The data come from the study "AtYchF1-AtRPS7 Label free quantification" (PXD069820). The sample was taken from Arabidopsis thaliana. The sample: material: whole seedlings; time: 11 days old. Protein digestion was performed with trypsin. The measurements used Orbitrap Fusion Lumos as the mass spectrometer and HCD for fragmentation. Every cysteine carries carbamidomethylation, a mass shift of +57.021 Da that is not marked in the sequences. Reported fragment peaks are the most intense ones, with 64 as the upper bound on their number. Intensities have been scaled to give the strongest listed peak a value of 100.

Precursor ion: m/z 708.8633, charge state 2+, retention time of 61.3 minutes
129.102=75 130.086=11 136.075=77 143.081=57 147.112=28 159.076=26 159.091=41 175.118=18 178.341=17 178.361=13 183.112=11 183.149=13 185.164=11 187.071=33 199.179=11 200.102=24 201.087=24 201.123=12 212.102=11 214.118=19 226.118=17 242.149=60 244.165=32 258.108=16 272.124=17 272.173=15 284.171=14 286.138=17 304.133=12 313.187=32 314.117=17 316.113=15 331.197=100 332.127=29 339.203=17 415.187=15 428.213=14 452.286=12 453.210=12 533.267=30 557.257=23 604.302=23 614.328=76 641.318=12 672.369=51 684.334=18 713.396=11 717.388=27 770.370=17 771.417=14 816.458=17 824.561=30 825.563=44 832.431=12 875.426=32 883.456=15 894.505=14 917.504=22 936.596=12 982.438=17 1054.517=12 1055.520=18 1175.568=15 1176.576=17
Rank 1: (carb)-VVADEFVPWPSK (confidence 0.90)
Mods: carbamylation on the N-terminus; Monoisotopic mass: 1415.7085 Da; Intensity explained: 38%; Bonds covered: 9 of 11; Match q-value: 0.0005; Observed mass: 1415.712 Da; Stretches of unproven order: P8-W9, P10-S11
Matched peaks:
* 331.197 = y3
* 614.328 = y5
* 129.102 = y1-H2O
* 242.149 = b2
* 143.081 = b1
* 159.091 = imm(W)
* 313.187 = b3
* 147.112 = y1
* 557.257 = b5
* 286.138 = int VAD
* 1176.576 = y10 isotope
* 316.113 = int ADE
* 1175.568 = y10
* 428.213 = b4
* 130.086 = y1-NH3
* 713.396 = y6